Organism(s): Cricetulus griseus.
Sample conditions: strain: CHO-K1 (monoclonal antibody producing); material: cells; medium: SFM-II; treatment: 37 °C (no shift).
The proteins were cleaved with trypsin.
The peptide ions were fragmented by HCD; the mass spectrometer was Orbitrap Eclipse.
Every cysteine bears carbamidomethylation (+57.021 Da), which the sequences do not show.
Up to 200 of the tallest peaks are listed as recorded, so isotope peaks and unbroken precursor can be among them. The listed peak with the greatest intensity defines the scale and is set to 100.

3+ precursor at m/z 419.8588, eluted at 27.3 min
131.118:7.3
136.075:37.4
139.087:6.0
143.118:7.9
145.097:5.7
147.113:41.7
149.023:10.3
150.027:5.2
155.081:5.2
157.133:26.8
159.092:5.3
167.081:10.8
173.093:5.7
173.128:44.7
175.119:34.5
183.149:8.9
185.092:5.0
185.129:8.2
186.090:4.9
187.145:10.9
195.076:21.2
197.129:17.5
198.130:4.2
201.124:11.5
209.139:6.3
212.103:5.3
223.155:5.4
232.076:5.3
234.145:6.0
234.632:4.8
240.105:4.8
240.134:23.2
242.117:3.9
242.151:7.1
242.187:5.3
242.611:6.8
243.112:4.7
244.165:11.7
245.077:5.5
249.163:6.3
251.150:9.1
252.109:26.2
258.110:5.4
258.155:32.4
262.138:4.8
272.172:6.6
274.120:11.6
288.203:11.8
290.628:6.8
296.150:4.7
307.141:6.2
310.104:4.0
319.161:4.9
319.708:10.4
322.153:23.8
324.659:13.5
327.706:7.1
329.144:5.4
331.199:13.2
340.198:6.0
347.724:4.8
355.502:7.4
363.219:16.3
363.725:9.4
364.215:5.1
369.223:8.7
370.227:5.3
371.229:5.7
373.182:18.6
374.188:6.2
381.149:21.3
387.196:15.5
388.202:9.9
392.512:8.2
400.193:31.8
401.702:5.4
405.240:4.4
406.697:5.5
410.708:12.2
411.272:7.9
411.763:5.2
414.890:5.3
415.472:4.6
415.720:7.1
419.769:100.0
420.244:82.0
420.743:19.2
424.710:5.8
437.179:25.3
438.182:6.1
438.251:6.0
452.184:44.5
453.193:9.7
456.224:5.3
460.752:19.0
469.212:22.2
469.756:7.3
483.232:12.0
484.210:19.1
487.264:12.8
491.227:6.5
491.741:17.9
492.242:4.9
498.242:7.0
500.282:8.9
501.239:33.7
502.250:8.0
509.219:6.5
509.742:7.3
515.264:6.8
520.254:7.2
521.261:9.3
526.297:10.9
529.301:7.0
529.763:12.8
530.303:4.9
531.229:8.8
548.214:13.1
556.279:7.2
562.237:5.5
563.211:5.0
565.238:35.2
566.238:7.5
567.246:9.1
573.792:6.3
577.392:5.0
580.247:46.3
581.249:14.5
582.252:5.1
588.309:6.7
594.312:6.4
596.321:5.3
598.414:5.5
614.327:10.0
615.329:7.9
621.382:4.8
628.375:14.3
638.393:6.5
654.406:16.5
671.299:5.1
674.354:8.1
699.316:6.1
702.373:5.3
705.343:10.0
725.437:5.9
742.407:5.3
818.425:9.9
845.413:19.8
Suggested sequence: NHEAQIQDM[Oxidation]R, secure
Modified residues: oxidation on M9
Monoisotopic mass: 1256.5568 Da
Mass error: -1.8 ppm
Bond coverage: 8 of 9
Protein: Myosin-10 (Myh10, A0A8C2MF92)
Organism: Cricetulus griseus
Observed mass: 1256.555 Da
Residues the ladder does not order: N1-H2
Matched peaks:
- 175.119: y1 +R
- 322.153: y2 +M[Oxidation]
- 437.179: y3 +D
- 565.238: y4 +Q
- 252.109: b2 +NH
- 381.149: b3 +E
- 452.184: b4 +A
- 580.247: b5 +Q
- 290.628: b5^2+
- 258.155: y2-64
- 373.182: y3-64
- 501.239: y4-64
- 548.214: y4-17
- 274.120: y4-18^2+
- 614.327: y5-64
- 562.237: b5-18
- 329.144: int. EAQ
- 374.188: y3-64 iso1
- 438.182: y3 iso1
- 566.238: y4 iso1
- 581.249: b5 iso1
- 582.252: b5 iso2
- 615.329: y5-64 iso1